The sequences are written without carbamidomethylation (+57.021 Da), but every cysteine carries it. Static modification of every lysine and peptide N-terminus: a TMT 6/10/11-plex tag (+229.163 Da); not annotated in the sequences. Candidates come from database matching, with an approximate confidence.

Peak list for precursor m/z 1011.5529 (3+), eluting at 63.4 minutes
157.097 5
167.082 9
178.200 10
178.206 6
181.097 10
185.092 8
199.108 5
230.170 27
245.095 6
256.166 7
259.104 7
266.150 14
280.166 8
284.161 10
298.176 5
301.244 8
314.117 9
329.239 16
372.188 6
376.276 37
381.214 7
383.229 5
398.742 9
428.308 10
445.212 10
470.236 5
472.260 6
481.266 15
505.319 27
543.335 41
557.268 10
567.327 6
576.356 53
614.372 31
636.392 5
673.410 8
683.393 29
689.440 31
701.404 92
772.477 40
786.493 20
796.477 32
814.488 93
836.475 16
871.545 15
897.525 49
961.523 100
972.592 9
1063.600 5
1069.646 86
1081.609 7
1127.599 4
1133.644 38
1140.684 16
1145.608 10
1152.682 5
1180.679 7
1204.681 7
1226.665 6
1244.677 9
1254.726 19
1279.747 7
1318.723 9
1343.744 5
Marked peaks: 376.276 [y1 +K], 505.319 [y2 +E], 576.356 [y3 +A], 689.440 [y4 +I], 836.475 [y5 +M(ox)], 1133.644 [y8 +PTV], 567.327 [y8^2], 1204.681 [y9 +A], 1318.723 [y10 +N], 329.239 [b1 +V], 428.308 [b2 +V], 543.335 [b3 +D], 614.372 [b4 +A], 701.404 [b5 +S], 814.488 [b6 +I], 961.523 [b7 +M(ox)], 1145.608 [b9 +PS], 1244.677 [b10 +V], 1343.744 [b11 +V], 280.166 [y3-NH3^2], 772.477 [y5-CH4SO], 871.545 [y6-CH4SO], 972.592 [y7-CH4SO], 1069.646 [y8-CH4SO], 1140.684 [y9-CH4SO], 1254.726 [y10-CH4SO], 683.393 [b5-H2O], 796.477 [b6-H2O], 897.525 [b7-CH4SO], 1081.609 [b9-CH4SO], 1127.599 [b9-H2O], 1180.679 [b10-CH4SO], 1226.665 [b10-H2O], 1279.747 [b11-CH4SO], 301.244 [a1], 673.410 [a5], 786.493 [a6], 157.097 [internal PS-CO], 167.082 [internal PS-H2O], 181.097 [internal PT-H2O], 185.092 [internal PS], 199.108 [internal PT], 245.095 [internal M(ox)P], 259.104 [internal SGN], 266.150 [internal PSV-H2O], 284.161 [internal PSV], 298.176 [internal PTV], 372.188 [internal SGNL], 383.229 [internal PSVV], 445.212 [internal SIM(ox)P], 230.170 [whole tag]
Likeliest peptide: VVDASIM(ox)PSVVSGNLNAPTVM(ox)IAEK (0.99)
Calculated mass: 3031.6339 Da; Precursor error: +1.0 ppm; Cleavages seen: 18 of 24; Taxon: Mus musculus; Residues whose order the peaks leave open: P8-S9, S12-L15, P18-V20

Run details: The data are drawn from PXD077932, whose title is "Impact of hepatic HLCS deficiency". The sample was prepared from Mus musculus. Sample conditions: run type: fraction series; material: liver; genotype: Hlcs floxed; time: 24 h fasted; tmt mix: eGFP-injected control and iCre-injected Hlcs liver knockout; fraction: 6. Enzyme used for proteolysis: trypsin. Note that the data were acquired on Orbitrap Fusion Lumos with HCD fragmentation.